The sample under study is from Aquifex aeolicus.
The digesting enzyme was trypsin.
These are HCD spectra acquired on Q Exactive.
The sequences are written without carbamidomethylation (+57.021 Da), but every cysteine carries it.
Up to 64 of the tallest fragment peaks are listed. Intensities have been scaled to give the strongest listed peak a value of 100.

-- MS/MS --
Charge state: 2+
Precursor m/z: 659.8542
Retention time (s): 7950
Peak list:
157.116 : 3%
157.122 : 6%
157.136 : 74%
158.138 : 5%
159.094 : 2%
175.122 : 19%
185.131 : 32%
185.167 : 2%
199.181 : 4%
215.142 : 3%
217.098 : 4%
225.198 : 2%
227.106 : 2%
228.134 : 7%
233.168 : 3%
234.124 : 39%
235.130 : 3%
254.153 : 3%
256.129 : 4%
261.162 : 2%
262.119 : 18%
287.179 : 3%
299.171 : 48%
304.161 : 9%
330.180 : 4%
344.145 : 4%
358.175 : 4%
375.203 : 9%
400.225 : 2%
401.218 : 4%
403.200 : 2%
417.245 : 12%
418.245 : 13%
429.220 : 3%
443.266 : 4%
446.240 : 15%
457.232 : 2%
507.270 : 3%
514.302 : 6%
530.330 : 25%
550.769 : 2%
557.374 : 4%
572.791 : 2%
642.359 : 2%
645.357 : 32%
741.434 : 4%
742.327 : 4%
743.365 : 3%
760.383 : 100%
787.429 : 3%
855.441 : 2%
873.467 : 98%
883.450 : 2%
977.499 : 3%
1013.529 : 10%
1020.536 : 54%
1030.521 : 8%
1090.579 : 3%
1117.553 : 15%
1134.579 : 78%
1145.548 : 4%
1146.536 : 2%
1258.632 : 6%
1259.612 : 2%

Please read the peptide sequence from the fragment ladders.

Charge 2+ and m/z 659.8542 put the neutral mass of the precursor at 1317.694 Da.

Reading the y ions from the C-terminus, with water plus a proton (19.018) as the start:
y1 175.122: +156.104 = R
y2 304.161: +129.039 = E
y3 417.245: +113.084 = L/I
y4 530.330: +113.085 = L/I
y5 645.357: +115.027 = D
y6 760.383: +115.026 = D
y7 873.467: +113.084 = L/I
y8 1020.536: +147.069 = F
y9 1134.579: +114.043 = N
Whole peptide (MH+) minus the last y ion: 184.12 = a gap that fits A + L/I (order open)

The b ions, taken from the N-terminus, build up from a proton (1.007):
b? 299.171: +298.164 = an unresolved gap
b? 446.240: +147.069 = F

Combined: (184.12 Da)NFLDDLLER. These steps give only the mass of each gap. Read L as L or I.

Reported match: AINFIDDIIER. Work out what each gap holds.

184.12: AI, 184.121 by calculation
Whole peptide: calculated 1317.693 Da, measured 1317.694.

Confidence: confident
Fragment matches: y1 = 175.122, y2 = 304.161, y3 = 417.245, y4 = 530.330, y5 = 645.357, y6 = 760.383, y7 = 873.467, y8 = 1020.536, y9 = 1134.579, b3 = 299.171, b4 = 446.240, y9-NH3 = 1117.553, a2 = 157.136, a4 = 418.245, internal IN = 228.134, internal NF-CO = 234.124, internal FI = 261.162, internal NF = 262.119, internal IDD = 344.145, internal INF = 375.203, internal IDDI = 457.232, a2 isotope = 158.138, internal NF-CO isotope = 235.130